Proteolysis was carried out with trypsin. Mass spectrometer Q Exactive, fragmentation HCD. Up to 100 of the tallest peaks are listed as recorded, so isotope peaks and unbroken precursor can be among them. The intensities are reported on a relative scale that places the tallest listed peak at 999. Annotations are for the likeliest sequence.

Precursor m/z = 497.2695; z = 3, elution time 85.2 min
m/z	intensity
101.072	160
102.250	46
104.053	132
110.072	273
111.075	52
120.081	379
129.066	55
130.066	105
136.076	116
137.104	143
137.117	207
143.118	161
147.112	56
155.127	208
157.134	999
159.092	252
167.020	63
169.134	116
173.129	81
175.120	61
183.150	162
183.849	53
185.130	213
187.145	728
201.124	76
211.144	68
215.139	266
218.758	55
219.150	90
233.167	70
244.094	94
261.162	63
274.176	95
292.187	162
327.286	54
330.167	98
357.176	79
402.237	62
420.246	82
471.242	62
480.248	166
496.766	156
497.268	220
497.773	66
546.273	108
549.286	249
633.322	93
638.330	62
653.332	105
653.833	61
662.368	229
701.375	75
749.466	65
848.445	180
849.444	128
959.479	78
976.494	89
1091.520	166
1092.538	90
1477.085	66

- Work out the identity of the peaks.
  155.127 y(1)+ +K(+8) | 292.187 y(2)+ +H | 420.246 y(3)+ +Q | 549.286 y(4)+ +E | 662.368 y(5)+ +L | 848.445 y(6)+ +W | 976.494 y(7)+ +Q | 1091.520 y(8)+ +D | 546.273 y(8)++ | 653.332 y(10)++ +TL | 185.130 b(2)+ +AL | 137.117 y(1)-H2O+ | 274.176 y(2)-H2O+ | 959.479 y(7)-NH3+ | 480.248 y(7)-NH3++ | 701.375 y(11)-NH3++ | 157.134 a(2)+ | 497.268 prec+++ | 187.145 internal LT-CO | 215.139 internal LT | 244.094 internal DQ | 330.167 internal TLD | 357.176 internal LDQ | 101.072 Imm-Q | 110.072 Imm-H | 159.092 Imm-W | 111.075 Imm-H 13C | 653.833 y(10)++ 13C | 849.444 y(6)+ 13C

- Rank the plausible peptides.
  1. ALTLDQWLEQHK(+8): high

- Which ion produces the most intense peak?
  The signal at m/z 157.134 corresponds to a(2)+, namely the first 2 residues (AL), charge 1+, minus CO.

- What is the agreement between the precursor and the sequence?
  Referenced to the computed m/z of 497.2678, the error is +3.4 ppm.

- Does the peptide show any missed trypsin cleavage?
  There are none.

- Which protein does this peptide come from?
  NmrA-like family domain-containing protein 1 (NMRAL1, Q9HBL8), residues 282 to 293.